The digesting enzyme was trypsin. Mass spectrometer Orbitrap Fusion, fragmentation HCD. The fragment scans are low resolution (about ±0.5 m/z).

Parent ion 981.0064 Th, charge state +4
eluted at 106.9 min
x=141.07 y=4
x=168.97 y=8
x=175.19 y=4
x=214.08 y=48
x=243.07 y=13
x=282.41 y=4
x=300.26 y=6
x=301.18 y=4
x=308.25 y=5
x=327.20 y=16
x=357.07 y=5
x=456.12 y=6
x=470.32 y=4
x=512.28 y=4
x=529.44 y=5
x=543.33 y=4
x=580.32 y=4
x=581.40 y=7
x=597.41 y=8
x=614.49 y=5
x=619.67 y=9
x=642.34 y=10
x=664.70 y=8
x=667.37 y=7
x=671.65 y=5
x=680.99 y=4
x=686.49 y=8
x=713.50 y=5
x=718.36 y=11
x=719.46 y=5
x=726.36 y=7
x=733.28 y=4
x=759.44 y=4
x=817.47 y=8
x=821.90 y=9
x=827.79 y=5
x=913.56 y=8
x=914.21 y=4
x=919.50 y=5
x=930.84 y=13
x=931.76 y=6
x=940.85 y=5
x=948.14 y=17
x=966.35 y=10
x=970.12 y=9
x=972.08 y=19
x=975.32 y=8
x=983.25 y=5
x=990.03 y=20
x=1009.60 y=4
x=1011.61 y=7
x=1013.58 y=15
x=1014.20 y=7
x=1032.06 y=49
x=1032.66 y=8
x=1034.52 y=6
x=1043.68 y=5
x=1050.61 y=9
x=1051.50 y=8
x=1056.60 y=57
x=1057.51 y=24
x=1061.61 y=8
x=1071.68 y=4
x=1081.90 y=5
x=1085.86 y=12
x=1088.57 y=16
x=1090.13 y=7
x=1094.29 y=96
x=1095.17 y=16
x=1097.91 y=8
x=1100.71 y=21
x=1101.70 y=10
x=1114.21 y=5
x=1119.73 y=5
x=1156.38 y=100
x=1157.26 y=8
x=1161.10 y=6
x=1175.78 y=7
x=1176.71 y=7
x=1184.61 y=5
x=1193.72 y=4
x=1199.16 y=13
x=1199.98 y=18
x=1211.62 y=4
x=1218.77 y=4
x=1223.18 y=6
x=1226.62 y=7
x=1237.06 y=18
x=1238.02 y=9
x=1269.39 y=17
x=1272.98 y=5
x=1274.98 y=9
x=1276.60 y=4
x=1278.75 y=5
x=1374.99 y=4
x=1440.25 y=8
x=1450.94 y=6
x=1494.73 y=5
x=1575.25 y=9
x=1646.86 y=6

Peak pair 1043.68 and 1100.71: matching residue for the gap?
A difference of 57.03 is observed; it matches glycine (G), residue mass 57.02.

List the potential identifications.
{"VNLEWIEAEVFEREDPAPFLEGLHGILVPGGFGQR": "99%"}

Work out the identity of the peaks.
- y1, 175.19
- y7, 718.36
- y8, 817.47
- y10, 1043.68
- y11, 1100.71
- y12^2+, 619.67
- y19^2+, 983.25
- y20^2+, 1032.06
- y28^3+, 1013.58
- y29^3+, 1056.60
- y30^3+, 1094.29
- y31^3+, 1156.38
- y32^3+, 1199.16
- y33^3+, 1237.06
- y34^3+, 1274.98
- b2, 214.08
- b3, 327.20
- b5, 642.34
- b15^2+, 930.84
- b16-H2O^2+, 970.12
- y29-NH3^2+ or y29-H2O^2+, 1575.25
- y7 isotope, 719.46
- y11 isotope, 1101.70